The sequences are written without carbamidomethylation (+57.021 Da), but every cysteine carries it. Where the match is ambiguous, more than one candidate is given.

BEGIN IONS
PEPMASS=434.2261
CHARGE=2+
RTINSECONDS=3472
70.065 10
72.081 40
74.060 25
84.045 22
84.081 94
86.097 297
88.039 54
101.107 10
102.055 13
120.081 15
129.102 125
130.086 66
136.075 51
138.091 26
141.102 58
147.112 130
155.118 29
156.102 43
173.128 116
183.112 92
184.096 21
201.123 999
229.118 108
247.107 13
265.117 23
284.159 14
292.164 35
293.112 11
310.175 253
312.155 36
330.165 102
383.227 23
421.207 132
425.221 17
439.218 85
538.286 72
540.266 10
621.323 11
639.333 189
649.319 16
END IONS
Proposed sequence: DLTVEYK
Reliability: 99%
Lower-ranked matches: none close
Modified residues: none | Calculated mass: 866.4385 Da | Mass error: -1.0 ppm | Explained intensity: 86% | Cleavages seen: 5 of 6 | Species: Mytilus edulis | Residues whose order the peaks leave open: D1-L2
Identified fragments: 201.123 = a2, 86.097 = imm(L/I), 310.175 = y2, 639.333 = y5, 421.207 = y3-H2O, 147.112 = y1, 129.102 = y1-H2O, 229.118 = b2, 330.165 = b3, 84.081 = imm(K-NH3), 439.218 = y3, 538.286 = y4, 130.086 = y1-NH3, 88.039 = a1, 136.075 = imm(Y), 72.081 = imm(V), 312.155 = b3-H2O, 292.164 = y2-H2O, 74.060 = imm(T), 265.117 = internal-EY-CO, 84.045 = imm(E-H2O), 425.221 = parent-H2O 2+, 102.055 = imm(E), 621.323 = y5-H2O, 293.112 = internal-EY, 101.107 = imm(K), 540.266 = b5-H2O

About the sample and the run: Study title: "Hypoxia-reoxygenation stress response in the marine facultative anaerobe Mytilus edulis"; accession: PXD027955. Sample origin: Mytilus edulis. Digestive gland mitochondria; Pro-Q Diamond phosphoprotein enrichment; short SDS-PAGE, in-gel reduction, alkylation, trypsin digestion, StageTip cleanup; nano-LC reversed phase ESI-MS/MS on Q Exactive Plus, label-free. The sample: material: digestive gland mitochondria; extract: phosphoprotein enrichment; treatment: normoxic control. Digestion was done with trypsin.